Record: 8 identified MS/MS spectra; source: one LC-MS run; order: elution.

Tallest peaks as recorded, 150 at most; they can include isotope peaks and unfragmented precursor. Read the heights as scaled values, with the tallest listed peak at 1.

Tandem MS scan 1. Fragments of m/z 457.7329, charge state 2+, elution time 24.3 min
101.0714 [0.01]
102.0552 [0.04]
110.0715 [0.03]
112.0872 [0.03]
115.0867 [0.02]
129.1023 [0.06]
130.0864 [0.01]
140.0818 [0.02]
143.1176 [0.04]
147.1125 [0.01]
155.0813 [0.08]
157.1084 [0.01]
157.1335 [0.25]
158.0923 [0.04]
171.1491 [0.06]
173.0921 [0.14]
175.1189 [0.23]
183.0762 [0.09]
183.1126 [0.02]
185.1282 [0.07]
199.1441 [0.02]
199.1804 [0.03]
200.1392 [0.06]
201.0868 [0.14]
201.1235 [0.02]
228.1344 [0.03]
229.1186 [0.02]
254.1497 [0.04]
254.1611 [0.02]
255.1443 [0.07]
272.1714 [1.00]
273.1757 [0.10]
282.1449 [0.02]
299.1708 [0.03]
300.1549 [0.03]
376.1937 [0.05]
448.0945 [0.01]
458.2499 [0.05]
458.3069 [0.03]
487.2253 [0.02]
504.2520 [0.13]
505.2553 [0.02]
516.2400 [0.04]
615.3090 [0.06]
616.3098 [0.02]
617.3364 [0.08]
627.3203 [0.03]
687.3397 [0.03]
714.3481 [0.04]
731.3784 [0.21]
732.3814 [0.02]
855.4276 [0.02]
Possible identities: {"EAVVEDPR": "98%"}
PTMs: none
Elemental formula: C38H63N11O15
Species: Synechococcus elongatus
Residues whose order the peaks leave open: E1-A2, E5-D6
Fragment assignments: a1 102.0552; immonium R-NH3 112.0872; y1-H2O 157.1084; y1-NH3 158.0923; internal VV-CO 171.1491; a2 173.0921; y1 175.1189; b2-H2O 183.0762; internal VV 199.1441; b2 201.0868; internal VE-CO 201.1235; internal VE 229.1186; y2-H2O 254.1611; y2-NH3 255.1443; y2 272.1714; y2+i 273.1757; b3-H2O 282.1449; b3 300.1549; y4 516.2400; y5 615.3090; y5+i 616.3098

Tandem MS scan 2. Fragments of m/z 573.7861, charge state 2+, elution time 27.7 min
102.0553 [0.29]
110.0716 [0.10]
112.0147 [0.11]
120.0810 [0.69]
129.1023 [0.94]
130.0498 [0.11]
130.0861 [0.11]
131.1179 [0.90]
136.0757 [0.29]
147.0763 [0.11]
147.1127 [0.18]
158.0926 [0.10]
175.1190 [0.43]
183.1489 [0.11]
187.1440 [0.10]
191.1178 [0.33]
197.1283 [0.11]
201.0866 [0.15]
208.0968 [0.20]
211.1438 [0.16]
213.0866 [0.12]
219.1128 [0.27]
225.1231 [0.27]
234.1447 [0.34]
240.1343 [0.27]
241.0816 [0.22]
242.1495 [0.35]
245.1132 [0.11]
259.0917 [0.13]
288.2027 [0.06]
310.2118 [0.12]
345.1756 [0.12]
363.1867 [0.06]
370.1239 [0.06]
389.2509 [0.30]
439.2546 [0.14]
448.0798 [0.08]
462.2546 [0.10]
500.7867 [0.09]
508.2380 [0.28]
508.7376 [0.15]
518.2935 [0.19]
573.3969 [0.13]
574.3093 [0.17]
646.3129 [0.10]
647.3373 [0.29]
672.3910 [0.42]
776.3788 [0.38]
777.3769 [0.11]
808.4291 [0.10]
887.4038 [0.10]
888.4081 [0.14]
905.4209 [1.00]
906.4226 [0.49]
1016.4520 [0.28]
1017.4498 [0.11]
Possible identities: {"LQEEEETLR": "99%"}
PTMs: none
Elemental formula: C47H79N13O20
Species: Synechococcus elongatus
Residues whose order the peaks leave open: L1-Q2
Fragment assignments: immonium E 102.0553; y1-NH3 158.0926; y1 175.1190; b2-NH3 225.1231; b2 242.1495; y2 288.2027; y3 389.2509; y8-H2O²⁺ 508.2380; y8-H2O²⁺+i 508.7376; y4 518.2935; y5 647.3373; y6 776.3788; y6+i 777.3769; y7-H2O 887.4038; y7 905.4209; y7+i 906.4226; y8-NH3 1016.4520; y8-NH3+i 1017.4498

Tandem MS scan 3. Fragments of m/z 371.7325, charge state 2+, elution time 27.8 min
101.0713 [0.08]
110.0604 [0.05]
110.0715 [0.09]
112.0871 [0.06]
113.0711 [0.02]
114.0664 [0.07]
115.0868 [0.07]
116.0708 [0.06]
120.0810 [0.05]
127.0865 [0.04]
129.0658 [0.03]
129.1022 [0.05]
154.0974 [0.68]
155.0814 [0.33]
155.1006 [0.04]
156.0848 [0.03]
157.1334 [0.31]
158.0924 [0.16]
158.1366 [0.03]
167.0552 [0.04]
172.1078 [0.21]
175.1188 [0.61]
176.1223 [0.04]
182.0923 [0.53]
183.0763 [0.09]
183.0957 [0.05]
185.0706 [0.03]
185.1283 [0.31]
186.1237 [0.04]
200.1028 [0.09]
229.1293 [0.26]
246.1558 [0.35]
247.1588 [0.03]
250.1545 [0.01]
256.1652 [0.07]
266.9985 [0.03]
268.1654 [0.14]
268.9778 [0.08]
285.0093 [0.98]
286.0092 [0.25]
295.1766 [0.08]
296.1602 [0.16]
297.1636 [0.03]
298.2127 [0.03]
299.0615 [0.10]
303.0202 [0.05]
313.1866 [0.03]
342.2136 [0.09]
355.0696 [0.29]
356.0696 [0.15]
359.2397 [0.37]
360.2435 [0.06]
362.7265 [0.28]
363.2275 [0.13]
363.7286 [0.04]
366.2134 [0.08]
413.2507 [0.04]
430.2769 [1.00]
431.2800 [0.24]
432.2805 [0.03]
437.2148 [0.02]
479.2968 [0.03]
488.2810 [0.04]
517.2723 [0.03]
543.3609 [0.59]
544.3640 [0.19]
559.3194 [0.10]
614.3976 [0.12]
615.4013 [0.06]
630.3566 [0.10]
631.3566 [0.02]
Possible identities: {"QAIALAR": "99%"}
PTMs: none
Elemental formula: C32H59N11O9
Residues whose order the peaks leave open: none
Fragment assignments: a1 101.0713; immonium R-NH3 112.0871; internal AI-CO 157.1334; y1-NH3 158.0924; internal AI-CO+i 158.1366; a2 172.1078; y1 175.1188; y1+i 176.1223; b2-H2O 182.0923; b2-NH3 183.0763; b2-H2O+i 183.0957; internal AI 185.1283; b2 200.1028; y2-NH3 229.1293; y2 246.1558; y2+i 247.1588; internal AIA 256.1652; b3-H2O 295.1766; b3-NH3 296.1602; b3-NH3+i 297.1636; internal IAL 298.2127; b3 313.1866; y3-NH3 342.2136; y3 359.2397; y3+i 360.2435; parent-H2O²⁺ 362.7265; parent-H2O²⁺+i 363.2275; parent-H2O²⁺+2i 363.7286; b4-H2O 366.2134; y4-NH3 413.2507; y4 430.2769; y4+i 431.2800; y4+2i 432.2805; b5-H2O 479.2968; y5 543.3609; y5+i 544.3640; y6 614.3976; y6+i 615.4013

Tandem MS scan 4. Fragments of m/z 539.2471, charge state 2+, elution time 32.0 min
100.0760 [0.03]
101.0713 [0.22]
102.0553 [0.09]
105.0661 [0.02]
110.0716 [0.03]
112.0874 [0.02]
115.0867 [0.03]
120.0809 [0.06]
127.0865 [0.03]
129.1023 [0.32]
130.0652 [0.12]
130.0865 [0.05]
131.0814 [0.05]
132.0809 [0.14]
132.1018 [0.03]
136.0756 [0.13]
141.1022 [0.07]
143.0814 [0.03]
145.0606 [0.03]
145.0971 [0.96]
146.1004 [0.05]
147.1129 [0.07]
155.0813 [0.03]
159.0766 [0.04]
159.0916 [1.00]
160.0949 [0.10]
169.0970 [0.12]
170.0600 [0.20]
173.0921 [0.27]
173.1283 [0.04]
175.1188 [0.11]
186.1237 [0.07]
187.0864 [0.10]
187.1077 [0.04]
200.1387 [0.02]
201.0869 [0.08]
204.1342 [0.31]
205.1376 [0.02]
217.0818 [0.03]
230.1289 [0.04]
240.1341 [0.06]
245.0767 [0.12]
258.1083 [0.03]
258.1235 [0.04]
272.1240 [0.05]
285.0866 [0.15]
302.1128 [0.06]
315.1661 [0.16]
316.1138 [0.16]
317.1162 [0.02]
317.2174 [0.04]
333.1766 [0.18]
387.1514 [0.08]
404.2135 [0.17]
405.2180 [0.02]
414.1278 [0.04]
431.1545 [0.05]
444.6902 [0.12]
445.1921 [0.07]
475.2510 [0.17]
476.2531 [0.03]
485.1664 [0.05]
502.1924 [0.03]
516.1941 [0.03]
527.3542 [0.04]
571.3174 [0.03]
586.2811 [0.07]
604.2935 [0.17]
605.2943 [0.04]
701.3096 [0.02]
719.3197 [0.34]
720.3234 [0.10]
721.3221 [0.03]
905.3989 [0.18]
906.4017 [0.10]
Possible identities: {"TAWDEAAEGK": "99%"}
PTMs: none
Elemental formula: C46H68N12O18
Species: Synechococcus elongatus
Residues whose order the peaks leave open: T1-A2
Fragment assignments: immonium E 102.0553; internal AA-CO 115.0867; y1-H2O 129.1023; y1-NH3 130.0865; internal AA 143.0814; a2 145.0971; a2+i 146.1004; y1 147.1129; b2-H2O 155.0813; immonium W 159.0916; immonium W+i 160.0949; b2 173.0921; y2-H2O 186.1237; y2-NH3 187.1077; internal EA 201.0869; y2 204.1342; y2+i 205.1376; internal DE-CO 217.0818; internal AW-CO 230.1289; internal DE 245.0767; internal AEG 258.1083; internal AW 258.1235; internal EAA 272.1240; internal WD 302.1128; y3-H2O 315.1661; internal DEA 316.1138; internal DEA+i 317.1162; y3 333.1766; internal DEAA 387.1514; y4 404.2135; y4+i 405.2180; internal WDE 431.1545; y8-NH3²⁺ 444.6902; y8-NH3²⁺+i 445.1921; y5 475.2510; y5+i 476.2531; internal AWDE 502.1924; y6-H2O 586.2811; y6 604.2935; y6+i 605.2943; y7-H2O 701.3096; y7 719.3197; y7+i 720.3234; y7+2i 721.3221; y8 905.3989; y8+i 906.4017

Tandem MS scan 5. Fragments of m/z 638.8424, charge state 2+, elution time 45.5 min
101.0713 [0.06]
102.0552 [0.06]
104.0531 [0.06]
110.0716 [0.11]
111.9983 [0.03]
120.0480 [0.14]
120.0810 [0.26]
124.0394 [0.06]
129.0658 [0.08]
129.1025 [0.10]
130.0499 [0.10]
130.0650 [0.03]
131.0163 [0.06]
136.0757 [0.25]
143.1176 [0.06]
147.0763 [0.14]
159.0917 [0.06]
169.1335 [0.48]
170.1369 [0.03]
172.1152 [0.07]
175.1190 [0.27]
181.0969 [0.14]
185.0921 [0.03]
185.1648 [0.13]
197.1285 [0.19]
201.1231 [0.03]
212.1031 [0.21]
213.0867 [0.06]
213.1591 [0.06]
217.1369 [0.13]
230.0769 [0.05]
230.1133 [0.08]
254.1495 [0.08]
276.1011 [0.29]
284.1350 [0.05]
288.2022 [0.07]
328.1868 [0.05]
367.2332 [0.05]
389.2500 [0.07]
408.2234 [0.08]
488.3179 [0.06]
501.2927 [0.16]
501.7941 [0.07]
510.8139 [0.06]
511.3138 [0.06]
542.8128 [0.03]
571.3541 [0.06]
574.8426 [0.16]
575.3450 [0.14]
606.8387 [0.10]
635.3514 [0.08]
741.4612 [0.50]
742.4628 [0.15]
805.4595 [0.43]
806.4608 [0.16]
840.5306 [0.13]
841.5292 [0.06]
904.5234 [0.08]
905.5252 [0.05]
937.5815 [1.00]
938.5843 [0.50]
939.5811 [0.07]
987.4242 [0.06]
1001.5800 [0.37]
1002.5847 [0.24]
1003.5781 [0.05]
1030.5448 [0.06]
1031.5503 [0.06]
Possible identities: {"AGM[Oxidation]PVGLM[Oxidation]VTLR": "99%"}
PTMs: oxidation on M3 and oxidation on M8
Elemental formula: C54H97N15O16S2
Species: Synechococcus elongatus
Residues whose order the peaks leave open: A1-G2, G6-L7
Fragment assignments: a2 101.0713; immonium M 104.0531; b2 129.0658; y1 175.1190; b3-CH4SO 212.1031; internal PVG 254.1495; b3 276.1011; y2 288.2022; internal PVGL 367.2332; y3 389.2500; b5-CH4SO 408.2234; y4 488.3179; y9²⁺ 501.2927; y9²⁺+i 501.7941; y5-CH4SO 571.3541; parent-CH4SO²⁺ 606.8387; y5 635.3514; y7-CH4SO 741.4612; y7-CH4SO+i 742.4628; y7 805.4595; y7+i 806.4608; y8-CH4SO 840.5306; y8-CH4SO+i 841.5292; y8 904.5234; y8+i 905.5252; y9-CH4SO 937.5815; y9-CH4SO+i 938.5843; y9-CH4SO+2i 939.5811; y9 1001.5800; y9+i 1002.5847

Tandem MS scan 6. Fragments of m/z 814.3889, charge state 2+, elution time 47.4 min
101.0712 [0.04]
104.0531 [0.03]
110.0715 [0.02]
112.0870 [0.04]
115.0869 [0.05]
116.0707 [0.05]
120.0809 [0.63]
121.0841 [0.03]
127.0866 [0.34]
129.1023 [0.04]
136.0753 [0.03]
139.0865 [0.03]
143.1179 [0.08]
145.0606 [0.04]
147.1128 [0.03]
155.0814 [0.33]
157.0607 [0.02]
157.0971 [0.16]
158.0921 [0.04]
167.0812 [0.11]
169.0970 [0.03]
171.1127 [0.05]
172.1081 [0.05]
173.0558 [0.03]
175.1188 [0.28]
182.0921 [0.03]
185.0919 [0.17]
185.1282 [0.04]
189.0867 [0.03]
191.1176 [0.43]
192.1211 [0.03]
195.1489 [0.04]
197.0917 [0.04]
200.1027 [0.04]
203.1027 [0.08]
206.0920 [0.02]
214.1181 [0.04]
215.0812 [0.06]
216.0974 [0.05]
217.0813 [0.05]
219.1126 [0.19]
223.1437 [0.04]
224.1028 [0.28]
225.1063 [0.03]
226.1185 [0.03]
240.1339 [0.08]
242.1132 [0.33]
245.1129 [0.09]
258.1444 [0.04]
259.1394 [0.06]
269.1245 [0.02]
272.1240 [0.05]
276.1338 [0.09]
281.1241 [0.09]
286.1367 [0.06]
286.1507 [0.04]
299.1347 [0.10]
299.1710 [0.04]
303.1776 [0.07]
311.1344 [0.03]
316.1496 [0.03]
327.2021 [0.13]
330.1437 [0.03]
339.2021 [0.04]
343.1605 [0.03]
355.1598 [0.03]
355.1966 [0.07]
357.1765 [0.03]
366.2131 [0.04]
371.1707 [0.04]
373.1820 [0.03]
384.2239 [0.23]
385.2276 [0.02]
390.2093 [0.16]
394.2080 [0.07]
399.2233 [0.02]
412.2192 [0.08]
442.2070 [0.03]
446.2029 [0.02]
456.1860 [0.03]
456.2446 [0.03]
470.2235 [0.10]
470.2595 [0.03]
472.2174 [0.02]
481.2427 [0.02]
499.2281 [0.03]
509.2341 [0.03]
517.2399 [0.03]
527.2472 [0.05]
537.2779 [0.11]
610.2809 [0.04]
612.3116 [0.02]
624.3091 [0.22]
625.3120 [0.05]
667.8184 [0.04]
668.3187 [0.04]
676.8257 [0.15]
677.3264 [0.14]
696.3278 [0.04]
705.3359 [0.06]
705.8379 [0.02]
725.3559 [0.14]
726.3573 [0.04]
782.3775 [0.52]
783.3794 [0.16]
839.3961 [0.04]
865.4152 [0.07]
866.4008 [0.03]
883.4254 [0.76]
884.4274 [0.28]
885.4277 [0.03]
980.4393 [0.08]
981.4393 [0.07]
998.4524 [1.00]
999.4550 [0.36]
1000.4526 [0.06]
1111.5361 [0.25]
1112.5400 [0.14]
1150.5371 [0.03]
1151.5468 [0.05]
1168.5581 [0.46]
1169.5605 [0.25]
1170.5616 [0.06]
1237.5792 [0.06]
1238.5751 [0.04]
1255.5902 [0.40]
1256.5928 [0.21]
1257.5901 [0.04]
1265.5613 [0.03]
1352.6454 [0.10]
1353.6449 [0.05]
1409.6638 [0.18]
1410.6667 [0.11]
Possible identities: {"AFGPSGLDTGTSFSQR": "99%"}
PTMs: none
Elemental formula: C70H106N20O25
Residues whose order the peaks leave open: A1-F2
Fragment assignments: immonium Q 101.0712; immonium R-NH3 112.0870; immonium F 120.0809; immonium F+i 121.0841; internal GP-CO 127.0866; internal GL-CO 143.1179; internal SG 145.0606; internal GP 155.0814; internal PS-CO 157.0971; y1-NH3 158.0921; internal PS-H2O 167.0812; internal GL 171.1127; y1 175.1188; internal PS 185.0919; internal TS 189.0867; a2 191.1176; a2+i 192.1211; internal SQ 216.0974; internal DT 217.0813; b2 219.1126; internal GPS-H2O 224.1028; internal GPS-H2O+i 225.1063; internal SGL-H2O 240.1339; internal GPS 242.1132; internal SGL 258.1444; b3 276.1338; y2-NH3 286.1507; internal GPSG 299.1347; y2 303.1776; internal PSGL 355.1966; y3 390.2093; b5-H2O 442.2070; internal PSGLD 470.2235; b6-H2O 499.2281; b6 517.2399; y4 537.2779; b7-H2O 612.3116; y5 624.3091; y5+i 625.3120; y13-H2O²⁺ 667.8184; y13-H2O²⁺+i 668.3187; y13²⁺ 676.8257; y13²⁺+i 677.3264; y14-H2O²⁺ 696.3278; y14²⁺ 705.3359; y14²⁺+i 705.8379; y6 725.3559; y6+i 726.3573; y7 782.3775; y7+i 783.3794; y8-H2O 865.4152; y8-NH3 866.4008; y8 883.4254; y8+i 884.4274; y8+2i 885.4277; y9-H2O 980.4393; y9-H2O+i 981.4393; y9 998.4524; y9+i 999.4550; y9+2i 1000.4526; y10 1111.5361; y10+i 1112.5400; y11-H2O 1150.5371; y11 1168.5581; y11+i 1169.5605; y11+2i 1170.5616; y12-H2O 1237.5792; y12-H2O+i 1238.5751; y12 1255.5902; y12+i 1256.5928; y12+2i 1257.5901; y13 1352.6454; y13+i 1353.6449; y14 1409.6638; y14+i 1410.6667

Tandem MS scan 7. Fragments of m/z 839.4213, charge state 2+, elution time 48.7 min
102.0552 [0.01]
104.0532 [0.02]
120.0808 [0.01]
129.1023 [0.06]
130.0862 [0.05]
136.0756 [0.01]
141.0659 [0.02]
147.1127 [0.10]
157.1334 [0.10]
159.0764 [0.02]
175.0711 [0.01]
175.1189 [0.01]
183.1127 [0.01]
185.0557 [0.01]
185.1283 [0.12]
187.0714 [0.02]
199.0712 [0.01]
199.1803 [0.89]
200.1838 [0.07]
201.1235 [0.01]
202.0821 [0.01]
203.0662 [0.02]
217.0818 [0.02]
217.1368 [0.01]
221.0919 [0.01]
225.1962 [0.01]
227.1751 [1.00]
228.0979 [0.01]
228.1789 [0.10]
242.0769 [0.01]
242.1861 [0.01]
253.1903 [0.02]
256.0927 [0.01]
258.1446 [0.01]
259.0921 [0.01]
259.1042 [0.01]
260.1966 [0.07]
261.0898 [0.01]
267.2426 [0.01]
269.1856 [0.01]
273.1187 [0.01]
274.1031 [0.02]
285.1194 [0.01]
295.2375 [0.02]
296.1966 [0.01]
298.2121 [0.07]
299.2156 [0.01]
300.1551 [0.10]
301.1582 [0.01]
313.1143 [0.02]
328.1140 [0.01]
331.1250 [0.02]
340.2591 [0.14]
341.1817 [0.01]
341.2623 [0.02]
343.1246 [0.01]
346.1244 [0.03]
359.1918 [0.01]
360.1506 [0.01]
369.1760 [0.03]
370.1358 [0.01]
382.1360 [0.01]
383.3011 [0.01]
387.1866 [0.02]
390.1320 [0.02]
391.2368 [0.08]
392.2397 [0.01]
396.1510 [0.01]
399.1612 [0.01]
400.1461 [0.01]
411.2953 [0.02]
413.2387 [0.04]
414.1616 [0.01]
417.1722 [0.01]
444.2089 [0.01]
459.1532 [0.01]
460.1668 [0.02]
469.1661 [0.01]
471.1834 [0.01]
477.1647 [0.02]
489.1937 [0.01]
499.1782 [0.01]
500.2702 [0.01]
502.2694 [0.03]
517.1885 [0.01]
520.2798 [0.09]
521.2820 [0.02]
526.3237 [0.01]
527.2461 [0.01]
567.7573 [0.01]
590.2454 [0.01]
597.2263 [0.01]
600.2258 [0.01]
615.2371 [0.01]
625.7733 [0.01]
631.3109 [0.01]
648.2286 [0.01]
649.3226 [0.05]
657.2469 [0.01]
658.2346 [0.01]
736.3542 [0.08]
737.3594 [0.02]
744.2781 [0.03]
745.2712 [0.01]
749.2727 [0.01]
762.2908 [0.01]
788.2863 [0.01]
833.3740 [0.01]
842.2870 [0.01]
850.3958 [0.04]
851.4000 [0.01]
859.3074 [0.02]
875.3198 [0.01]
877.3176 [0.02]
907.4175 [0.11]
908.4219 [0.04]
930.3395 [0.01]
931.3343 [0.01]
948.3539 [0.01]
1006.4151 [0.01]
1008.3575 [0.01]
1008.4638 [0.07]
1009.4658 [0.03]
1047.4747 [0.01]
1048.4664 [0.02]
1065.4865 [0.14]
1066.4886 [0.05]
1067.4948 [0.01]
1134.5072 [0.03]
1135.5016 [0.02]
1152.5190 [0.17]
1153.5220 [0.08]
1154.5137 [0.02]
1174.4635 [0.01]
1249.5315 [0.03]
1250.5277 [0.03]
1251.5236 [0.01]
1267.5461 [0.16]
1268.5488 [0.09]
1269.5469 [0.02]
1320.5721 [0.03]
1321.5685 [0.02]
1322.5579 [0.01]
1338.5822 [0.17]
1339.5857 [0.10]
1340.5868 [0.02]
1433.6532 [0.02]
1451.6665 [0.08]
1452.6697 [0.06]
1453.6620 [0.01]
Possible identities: {"ILLADSGTGNSEEMLK": "99%"}
PTMs: none
Elemental formula: C70H120N18O27S
Residues whose order the peaks leave open: none
Fragment assignments: immonium E 102.0552; immonium M 104.0532; y1-H2O 129.1023; y1-NH3 130.0862; internal GT-H2O 141.0659; y1 147.1127; internal LA-CO 157.1334; internal GT 159.0764; internal DS-CO 175.0711; internal DS-H2O 185.0557; internal LA 185.1283; internal AD 187.0714; internal SE-H2O 199.0712; a2 199.1803; a2+i 200.1838; internal NS 202.0821; internal DS 203.0662; internal SE 217.0818; b2 227.1751; b2+i 228.1789; y2-H2O 242.1861; internal ADS-H2O 256.0927; internal EE 259.0921; internal GNS 259.1042; y2 260.1966; internal EM 261.0898; internal TGN 273.1187; internal ADS 274.1031; internal LLA 298.2121; internal LLA+i 299.2156; internal LAD 300.1551; internal LAD+i 301.1582; internal NSE-H2O 313.1143; internal SEE-H2O 328.1140; internal NSE 331.1250; b3 340.2591; b3+i 341.2623; internal SEE 346.1244; internal TGNS 360.1506; a4 383.3011; internal LADS 387.1866; internal EEM 390.1320; y3 391.2368; y3+i 392.2397; b4 411.2953; internal LLAD 413.2387; internal NSEE 460.1668; internal SEEM 477.1647; y4-H2O 502.2694; y4 520.2798; y4+i 521.2820; b5 526.3237; y11-H2O²⁺ 567.7573; y5-H2O 631.3109; y5 649.3226; y6 736.3542; y6+i 737.3594; y7-NH3 833.3740; y7 850.3958; y7+i 851.4000; y8 907.4175; y8+i 908.4219; y9 1008.4638; y9+i 1009.4658; y10-H2O 1047.4747; y10-NH3 1048.4664; y10 1065.4865; y10+i 1066.4886; y10+2i 1067.4948; y11-H2O 1134.5072; y11-H2O+i 1135.5016; y11 1152.5190; y11+i 1153.5220; y12-H2O 1249.5315; y12-H2O+i 1250.5277; y12-H2O+2i 1251.5236; y12 1267.5461; y12+i 1268.5488; y12+2i 1269.5469; y13-H2O 1320.5721; y13-H2O+i 1321.5685; y13 1338.5822; y13+i 1339.5857; y13+2i 1340.5868; y14-H2O 1433.6532; y14 1451.6665; y14+i 1452.6697; y14+2i 1453.6620

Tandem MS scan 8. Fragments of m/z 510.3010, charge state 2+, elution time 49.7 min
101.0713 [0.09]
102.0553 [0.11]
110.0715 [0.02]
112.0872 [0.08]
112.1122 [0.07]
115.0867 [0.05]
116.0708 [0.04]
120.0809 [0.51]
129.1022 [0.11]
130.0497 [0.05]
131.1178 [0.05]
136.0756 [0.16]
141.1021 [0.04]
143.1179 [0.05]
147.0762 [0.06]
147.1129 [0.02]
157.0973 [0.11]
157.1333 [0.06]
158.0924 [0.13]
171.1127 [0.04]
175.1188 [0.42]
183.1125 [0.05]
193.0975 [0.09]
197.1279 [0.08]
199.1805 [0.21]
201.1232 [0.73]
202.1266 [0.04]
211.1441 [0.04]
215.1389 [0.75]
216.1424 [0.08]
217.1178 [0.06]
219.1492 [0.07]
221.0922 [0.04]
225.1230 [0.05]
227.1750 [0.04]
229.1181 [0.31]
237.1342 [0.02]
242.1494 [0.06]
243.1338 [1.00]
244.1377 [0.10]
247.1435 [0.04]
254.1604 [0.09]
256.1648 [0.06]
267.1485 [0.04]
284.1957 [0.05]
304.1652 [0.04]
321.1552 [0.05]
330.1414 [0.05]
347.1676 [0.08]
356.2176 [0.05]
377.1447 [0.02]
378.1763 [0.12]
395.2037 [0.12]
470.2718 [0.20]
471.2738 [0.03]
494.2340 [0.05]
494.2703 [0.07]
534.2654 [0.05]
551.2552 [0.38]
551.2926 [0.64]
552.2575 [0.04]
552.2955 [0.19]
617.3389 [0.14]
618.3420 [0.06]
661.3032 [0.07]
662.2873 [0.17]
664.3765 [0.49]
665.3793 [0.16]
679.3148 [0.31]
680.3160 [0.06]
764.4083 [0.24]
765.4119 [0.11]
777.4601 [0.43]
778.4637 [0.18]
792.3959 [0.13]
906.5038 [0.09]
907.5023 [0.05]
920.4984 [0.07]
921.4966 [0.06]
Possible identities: {"LEIIGVGYR": "90%"}
PTMs: none
Elemental formula: C47H78N12O13
Species: Synechococcus elongatus
Residues whose order the peaks leave open: G7-Y8
Fragment assignments: immonium E 102.0553; immonium R-NH3 112.0872; internal GV-CO 129.1022; immonium Y 136.0756; internal IG-CO 143.1179; internal GV 157.0973; y1-NH3 158.0924; internal IG 171.1127; y1 175.1188; internal GY-CO 193.0975; internal II-CO 199.1805; a2 215.1389; a2+i 216.1424; internal GY 221.0922; b2-H2O 225.1230; internal II 227.1750; b2 243.1338; b2+i 244.1377; internal IIG 284.1957; y2-NH3 321.1552; b3 356.2176; y3-NH3 378.1763; y3 395.2037; y4 494.2703; y5-NH3 534.2654; y5 551.2926; y5+i 552.2955; y6 664.3765; y6+i 665.3793; y7 777.4601; y7+i 778.4637; y8 906.5038; y8+i 907.5023

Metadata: The sample was taken from Synechococcus elongatus PCC 7942 = FACHB-805. The study examines how thylakoid membranes and photosynthetic complexes are formed in the cyanobacterium Synechococcus elongatus PCC 7942. Thylakoid biogenesis was modulated by light: cultures were grown 14 days under growth light or high light, then the high-light culture was moved to low light for 5 days. Thylakoid membrane proteomes were compared across these stages by label-free quantification. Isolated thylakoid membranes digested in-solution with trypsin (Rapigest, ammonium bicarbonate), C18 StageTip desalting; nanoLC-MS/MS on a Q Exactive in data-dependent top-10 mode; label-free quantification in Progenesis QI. Conditions of this sample: strain: PCC 7942; material: isolated thylakoid membranes; genotype: wild type; medium: BG11; treatment: growth light (40 µmol photons m-2 s-1); time: 14 days. The sample was digested using trypsin. MS used: Q Exactive.